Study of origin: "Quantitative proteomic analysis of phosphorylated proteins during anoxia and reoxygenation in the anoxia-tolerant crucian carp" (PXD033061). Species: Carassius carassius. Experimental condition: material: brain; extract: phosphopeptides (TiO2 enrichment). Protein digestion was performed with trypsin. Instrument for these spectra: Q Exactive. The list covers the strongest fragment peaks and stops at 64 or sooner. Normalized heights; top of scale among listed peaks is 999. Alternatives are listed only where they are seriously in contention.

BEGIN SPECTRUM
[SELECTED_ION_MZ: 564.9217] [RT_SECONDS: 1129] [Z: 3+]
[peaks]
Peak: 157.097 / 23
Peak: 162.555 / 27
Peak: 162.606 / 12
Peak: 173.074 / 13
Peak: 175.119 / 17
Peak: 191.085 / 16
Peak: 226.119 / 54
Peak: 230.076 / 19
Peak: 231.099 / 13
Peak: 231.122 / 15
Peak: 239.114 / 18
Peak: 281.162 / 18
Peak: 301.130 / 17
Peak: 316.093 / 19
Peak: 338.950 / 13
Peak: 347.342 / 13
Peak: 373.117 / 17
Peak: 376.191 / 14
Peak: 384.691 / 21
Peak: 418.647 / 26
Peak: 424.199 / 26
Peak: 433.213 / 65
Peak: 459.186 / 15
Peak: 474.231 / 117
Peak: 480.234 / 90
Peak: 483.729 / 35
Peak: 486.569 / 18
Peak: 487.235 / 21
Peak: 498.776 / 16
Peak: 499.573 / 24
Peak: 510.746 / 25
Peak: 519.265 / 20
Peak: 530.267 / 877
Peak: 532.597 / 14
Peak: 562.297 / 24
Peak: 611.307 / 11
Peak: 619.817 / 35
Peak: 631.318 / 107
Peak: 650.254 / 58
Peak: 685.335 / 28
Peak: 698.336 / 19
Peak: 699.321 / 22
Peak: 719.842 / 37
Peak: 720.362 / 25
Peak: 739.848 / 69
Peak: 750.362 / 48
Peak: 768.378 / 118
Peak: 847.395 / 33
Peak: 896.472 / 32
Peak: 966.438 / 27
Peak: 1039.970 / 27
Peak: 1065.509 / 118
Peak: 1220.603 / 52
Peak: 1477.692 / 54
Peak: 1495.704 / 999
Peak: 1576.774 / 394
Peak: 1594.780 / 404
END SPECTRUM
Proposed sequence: VGS[Phospho]MDNIKHTPGGGSR - 99%
Molecular formula: C65H110N23O26PS; Theoretical neutral mass: 1691.7451 Da; Error: -1.1 ppm; Intensity explained: 61%; Backbone bonds with an ion: 11 of 15; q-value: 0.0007; Order not shown by the fragments: V1-G2, N6-I7, G13-S15
Fragment ions: 175.12 = y1, 376.19 = y4, 433.21 = y5, 530.27 = y6, 631.32 = y7, 768.38 = y8, 384.69 = y8++, 896.47 = y9, 562.30 = y11++, 619.82 = y12++, 685.34 = y13++, 157.10 = b2, 750.36 = y8-H2O, 1220.60 = y12-H2O, 611.31 = y12-NH3++, 719.84 = y14-H3PO4++, 1495.70 = y15-H3PO4, 226.12 = b3-H3PO4, 699.32 = b7-H3PO4, 1065.51 = b10-H3PO4, 230.08 = int DN, 239.11 = int HT